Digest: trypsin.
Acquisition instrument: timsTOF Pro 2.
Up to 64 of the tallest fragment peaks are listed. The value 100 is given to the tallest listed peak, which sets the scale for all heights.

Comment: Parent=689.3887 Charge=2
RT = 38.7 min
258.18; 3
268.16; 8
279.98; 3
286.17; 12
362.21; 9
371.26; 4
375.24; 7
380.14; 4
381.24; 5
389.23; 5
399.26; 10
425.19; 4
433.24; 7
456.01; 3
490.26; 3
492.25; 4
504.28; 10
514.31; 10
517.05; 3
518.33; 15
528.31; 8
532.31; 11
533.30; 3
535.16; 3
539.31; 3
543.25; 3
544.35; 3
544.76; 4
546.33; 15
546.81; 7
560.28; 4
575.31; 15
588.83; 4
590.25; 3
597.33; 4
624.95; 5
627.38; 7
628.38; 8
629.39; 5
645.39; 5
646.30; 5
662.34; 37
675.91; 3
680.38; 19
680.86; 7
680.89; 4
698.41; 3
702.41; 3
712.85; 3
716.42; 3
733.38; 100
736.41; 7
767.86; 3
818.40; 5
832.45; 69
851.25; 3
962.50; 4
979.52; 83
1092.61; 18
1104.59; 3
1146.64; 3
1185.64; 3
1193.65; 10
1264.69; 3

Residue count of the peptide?
Number of residues: 13.

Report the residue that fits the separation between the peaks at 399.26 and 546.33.
Taking the difference yields 147.07, in agreement with phenylalanine (F), residue mass 147.07.

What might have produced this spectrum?
IATIFVASAETVR
Match probability: 0.99

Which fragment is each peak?
258.18	a3+
268.16	b3-H2O+
286.17	b3+
362.21	internal-TIF
375.24	y3+
381.24	b4-H2O+
399.26	b4+
433.24	internal-ATIF
490.26	y9++
504.28	y4+
518.33	a5+
528.31	b5-H2O+
546.33	b5+
546.81	y10++
575.31	y5+
597.33	y11++
627.38	b6-H2O+
645.39	b6+
662.34	y6+
680.38	prec-H2O++
733.38	y7+
832.45	y8+
962.50	y9-NH3+
979.52	y9+
1092.61	y10+
1104.59	b11+
1185.64	b12-H2O+
1193.65	y11+
1264.69	y12+

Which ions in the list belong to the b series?
b3, b4, b5, b6 and b11.

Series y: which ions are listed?
y3, y4, y5, y6, y7, y8, y9, y10, y11 and y12.

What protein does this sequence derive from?
Major capsid protein (14, Q9B0A7), residues 91 to 103.